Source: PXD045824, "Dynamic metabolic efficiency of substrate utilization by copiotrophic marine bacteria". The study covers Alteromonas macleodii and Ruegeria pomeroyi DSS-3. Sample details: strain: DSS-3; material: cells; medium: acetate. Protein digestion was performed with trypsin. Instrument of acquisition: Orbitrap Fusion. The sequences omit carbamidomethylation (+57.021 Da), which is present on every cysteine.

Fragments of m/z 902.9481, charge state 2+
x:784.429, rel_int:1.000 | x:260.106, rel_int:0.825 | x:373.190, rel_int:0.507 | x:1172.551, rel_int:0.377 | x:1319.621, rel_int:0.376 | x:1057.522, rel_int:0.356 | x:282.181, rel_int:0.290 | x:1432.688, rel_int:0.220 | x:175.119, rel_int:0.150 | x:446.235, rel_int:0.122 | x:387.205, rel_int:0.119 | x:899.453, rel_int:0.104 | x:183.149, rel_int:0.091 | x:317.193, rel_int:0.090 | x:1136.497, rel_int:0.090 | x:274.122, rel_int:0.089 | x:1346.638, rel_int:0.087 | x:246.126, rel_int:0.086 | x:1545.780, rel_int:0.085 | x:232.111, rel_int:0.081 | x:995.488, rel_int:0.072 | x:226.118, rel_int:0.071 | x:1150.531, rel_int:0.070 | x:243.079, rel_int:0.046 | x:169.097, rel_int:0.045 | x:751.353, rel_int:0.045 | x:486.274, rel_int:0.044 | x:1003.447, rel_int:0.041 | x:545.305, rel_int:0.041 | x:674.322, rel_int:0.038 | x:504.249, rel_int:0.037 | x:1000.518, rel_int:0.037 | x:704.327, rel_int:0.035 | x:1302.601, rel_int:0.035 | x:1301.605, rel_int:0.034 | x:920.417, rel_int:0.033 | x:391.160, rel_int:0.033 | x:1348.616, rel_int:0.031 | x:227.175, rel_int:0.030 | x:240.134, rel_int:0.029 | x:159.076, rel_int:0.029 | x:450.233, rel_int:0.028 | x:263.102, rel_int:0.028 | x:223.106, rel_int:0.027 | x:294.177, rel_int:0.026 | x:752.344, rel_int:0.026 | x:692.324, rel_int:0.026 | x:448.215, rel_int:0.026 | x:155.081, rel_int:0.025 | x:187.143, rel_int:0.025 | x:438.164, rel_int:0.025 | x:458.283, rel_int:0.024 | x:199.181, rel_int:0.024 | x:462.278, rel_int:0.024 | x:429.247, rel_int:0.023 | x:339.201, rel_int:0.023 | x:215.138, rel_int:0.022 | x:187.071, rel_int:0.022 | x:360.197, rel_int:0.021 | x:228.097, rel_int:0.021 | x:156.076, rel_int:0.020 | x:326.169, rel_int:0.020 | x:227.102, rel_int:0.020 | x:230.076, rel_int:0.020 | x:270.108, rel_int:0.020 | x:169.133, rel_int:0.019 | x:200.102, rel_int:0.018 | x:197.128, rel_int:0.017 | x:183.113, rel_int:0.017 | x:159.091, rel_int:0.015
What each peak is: 175.119 y1 +R | 317.193 y3 +AA | 446.235 y4 +E | 545.305 y5 +V | 784.429 y8 +PAA | 899.453 y9 +D | 450.233 y9++ | 1057.522 y11 +GT | 1172.551 y12 +D | 1319.621 y13 +F | 1545.780 y15 +IL | 260.106 b2 +VC | 373.190 b3 +I | 486.274 b4 +L | 1301.605 y13-H2O | 1302.601 y13-NH3 | 1003.447 b9-H2O | 232.111 a2 | 159.076 internal-GT | 169.097 internal-PA | 199.181 internal-IL-CO | 227.175 internal-IL | 240.134 internal-PAA | 246.126 internal-CI-CO | 263.102 internal-FD | 274.122 internal-CI | 339.201 internal-PAAV | 387.205 internal-CIL
What it could be:
1. VCILFDGTDPAAVEAAR | almost certain
Formula: C78H125N21O26S; Monoisotopic mass: 1803.8825 Da; Mass error: -0.5 ppm; Matched intensity: 72%; Bond coverage: 11 of 16; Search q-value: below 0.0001; Protein's organism: Ruegeria pomeroyi; Order not shown by the fragments: V1-C2, G7-T8, P10-A12